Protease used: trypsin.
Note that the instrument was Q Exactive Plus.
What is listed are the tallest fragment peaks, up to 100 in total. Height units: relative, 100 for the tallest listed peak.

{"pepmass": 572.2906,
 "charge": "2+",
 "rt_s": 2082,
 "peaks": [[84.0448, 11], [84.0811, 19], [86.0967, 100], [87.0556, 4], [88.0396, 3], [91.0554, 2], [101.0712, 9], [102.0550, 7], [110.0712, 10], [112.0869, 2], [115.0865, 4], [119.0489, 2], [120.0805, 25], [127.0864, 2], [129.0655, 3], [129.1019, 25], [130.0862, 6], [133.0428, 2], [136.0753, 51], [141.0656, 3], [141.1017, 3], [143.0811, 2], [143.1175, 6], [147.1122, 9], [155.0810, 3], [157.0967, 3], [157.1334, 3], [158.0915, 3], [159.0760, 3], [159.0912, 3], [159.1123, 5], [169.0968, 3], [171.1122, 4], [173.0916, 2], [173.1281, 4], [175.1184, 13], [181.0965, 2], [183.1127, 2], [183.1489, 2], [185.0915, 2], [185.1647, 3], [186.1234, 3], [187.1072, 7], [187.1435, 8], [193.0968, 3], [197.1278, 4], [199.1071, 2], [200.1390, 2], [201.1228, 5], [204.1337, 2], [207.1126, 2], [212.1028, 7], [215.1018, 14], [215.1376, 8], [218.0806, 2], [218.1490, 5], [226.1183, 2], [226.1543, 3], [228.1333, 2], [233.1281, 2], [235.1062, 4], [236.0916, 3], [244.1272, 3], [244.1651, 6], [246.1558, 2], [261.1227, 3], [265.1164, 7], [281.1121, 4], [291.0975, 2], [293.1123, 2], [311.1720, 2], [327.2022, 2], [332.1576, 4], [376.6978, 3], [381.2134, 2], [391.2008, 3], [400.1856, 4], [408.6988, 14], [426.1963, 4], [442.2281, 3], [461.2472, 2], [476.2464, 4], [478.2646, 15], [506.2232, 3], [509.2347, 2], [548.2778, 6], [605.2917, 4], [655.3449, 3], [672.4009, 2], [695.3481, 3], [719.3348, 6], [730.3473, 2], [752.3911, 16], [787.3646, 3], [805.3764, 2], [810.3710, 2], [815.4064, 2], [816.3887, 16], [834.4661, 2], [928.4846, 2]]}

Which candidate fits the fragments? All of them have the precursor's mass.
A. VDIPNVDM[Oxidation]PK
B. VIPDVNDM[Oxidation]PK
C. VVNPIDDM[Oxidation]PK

The answer is A.

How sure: firm
Peak identities: 147.1122 (y1); 244.1651 (y2); 391.2008 (y3); 506.2232 (y4); 605.2917 (y5); 719.3348 (y6); 816.3887 (y7); 408.6988 (y7(2+)); 215.1018 (b2); 129.1019 (y1-18); 130.0862 (y1-17); 226.1543 (y2-18); 327.2022 (y3-64); 442.2281 (y4-64); 752.3911 (y7-64); 376.6978 (y7-64(2+)); 400.1856 (y7-17(2+)); 187.1072 (a2); 311.1720 (internal PNV); 426.1963 (internal PNVD); 84.0811 (immonium K-17); 86.0967 (immonium L/I); 87.0556 (immonium N); 88.0396 (immonium D)